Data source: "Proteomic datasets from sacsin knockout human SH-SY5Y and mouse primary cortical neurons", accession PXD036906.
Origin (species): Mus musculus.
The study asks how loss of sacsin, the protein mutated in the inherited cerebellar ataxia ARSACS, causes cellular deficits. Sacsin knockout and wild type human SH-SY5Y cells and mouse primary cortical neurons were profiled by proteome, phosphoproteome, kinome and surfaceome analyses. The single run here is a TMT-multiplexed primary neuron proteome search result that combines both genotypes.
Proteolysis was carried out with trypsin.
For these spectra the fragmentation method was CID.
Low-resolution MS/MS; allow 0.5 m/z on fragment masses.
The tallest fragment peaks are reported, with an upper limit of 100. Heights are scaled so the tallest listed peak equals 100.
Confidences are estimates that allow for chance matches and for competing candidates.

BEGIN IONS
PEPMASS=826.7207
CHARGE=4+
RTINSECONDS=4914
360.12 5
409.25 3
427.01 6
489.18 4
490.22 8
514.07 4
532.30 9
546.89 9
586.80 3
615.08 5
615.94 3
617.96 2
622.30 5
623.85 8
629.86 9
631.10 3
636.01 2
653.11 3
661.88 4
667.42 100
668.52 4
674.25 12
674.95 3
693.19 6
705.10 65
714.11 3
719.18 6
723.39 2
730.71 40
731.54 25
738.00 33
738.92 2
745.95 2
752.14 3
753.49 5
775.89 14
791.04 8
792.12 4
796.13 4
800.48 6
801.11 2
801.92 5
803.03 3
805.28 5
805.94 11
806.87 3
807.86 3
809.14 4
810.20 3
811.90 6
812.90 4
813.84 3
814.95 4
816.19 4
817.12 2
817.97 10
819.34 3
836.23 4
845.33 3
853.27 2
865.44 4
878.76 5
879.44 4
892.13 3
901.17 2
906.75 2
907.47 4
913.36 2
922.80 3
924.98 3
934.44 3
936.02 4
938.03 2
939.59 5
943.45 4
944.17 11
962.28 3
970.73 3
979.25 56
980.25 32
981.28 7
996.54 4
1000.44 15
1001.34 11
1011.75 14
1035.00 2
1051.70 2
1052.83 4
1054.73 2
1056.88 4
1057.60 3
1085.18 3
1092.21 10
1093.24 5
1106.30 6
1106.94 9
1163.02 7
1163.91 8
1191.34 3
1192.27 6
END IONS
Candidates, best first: not identified
Observed mass: 3302.854 Da